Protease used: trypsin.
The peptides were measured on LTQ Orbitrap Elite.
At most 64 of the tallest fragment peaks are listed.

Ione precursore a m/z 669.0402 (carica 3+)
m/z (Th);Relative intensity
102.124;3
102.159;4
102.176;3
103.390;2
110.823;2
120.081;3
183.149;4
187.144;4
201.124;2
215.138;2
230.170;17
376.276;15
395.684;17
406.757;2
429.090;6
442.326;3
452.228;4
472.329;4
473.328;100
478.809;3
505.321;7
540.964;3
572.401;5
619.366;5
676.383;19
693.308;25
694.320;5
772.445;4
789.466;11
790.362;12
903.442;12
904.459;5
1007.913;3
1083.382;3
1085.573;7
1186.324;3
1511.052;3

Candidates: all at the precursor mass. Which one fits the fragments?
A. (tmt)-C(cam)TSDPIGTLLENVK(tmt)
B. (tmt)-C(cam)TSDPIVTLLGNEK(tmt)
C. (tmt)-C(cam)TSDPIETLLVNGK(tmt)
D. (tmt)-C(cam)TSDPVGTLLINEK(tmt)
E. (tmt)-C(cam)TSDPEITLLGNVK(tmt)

Choose B, (tmt)-C(cam)TSDPIVTLLGNEK(tmt).

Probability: 99%
Explained peaks: 230.17: intact tag, 376.28: y1, 505.32: y2, 619.37: y3, 676.38: y4, 693.31: b4, 772.45: y5-NH3, 789.47: y5, 790.36: b5, 903.44: b6